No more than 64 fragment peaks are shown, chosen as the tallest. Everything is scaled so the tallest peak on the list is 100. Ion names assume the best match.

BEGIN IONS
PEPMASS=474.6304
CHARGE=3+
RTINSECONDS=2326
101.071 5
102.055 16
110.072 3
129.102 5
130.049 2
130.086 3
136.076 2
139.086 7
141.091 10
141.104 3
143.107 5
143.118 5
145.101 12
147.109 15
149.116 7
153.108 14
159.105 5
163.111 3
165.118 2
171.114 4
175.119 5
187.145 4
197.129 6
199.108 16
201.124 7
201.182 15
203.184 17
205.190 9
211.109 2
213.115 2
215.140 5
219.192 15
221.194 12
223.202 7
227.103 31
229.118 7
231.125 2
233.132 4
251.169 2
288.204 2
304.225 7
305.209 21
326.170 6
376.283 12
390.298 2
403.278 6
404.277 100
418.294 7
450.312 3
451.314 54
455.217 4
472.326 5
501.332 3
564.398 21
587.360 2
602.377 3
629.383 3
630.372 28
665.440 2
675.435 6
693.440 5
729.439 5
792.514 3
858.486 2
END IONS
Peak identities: 451.314 (y1 +K[iTRAQ8plex]) | 564.398 (y2 +L) | 693.440 (y3 +E) | 792.514 (y4 +V) | 404.277 (b1 +[iTRAQ8plex]-V) | 501.332 (b2 +P) | 630.372 (b3 +E) | 729.439 (b4 +V) | 858.486 (b5 +E) | 675.435 (y3-H2O) | 376.283 (a1) | 602.377 (a3) | 326.170 (int PEV) | 102.055 (imm(E)) | 305.209 (cleaved tag)
Proposed sequence: [iTRAQ8plex]-VPEVELK[iTRAQ8plex], probability 0.99
PTMs: an iTRAQ 8-plex tag on the N-terminus and an iTRAQ 8-plex tag on K7 | Formula: C51[13C]14H112N14[15N]2O18 | Precursor error: -4.0 ppm | Matched intensity: 47% | Cleavages seen: 6 of 6 | Order not shown by the fragments: none

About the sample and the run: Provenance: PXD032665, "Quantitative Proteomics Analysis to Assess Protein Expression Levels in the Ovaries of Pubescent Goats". Sample species: Capra hircus. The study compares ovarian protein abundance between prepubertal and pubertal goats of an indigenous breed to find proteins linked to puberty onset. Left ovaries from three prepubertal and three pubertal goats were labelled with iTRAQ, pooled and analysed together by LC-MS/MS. Recorded for this sample: strain: Anhui white goat; material: ovary; itraq mix: prepubertal and pubertal ovaries. Digestion of the proteins employed trypsin. The data come from Q Exactive HF.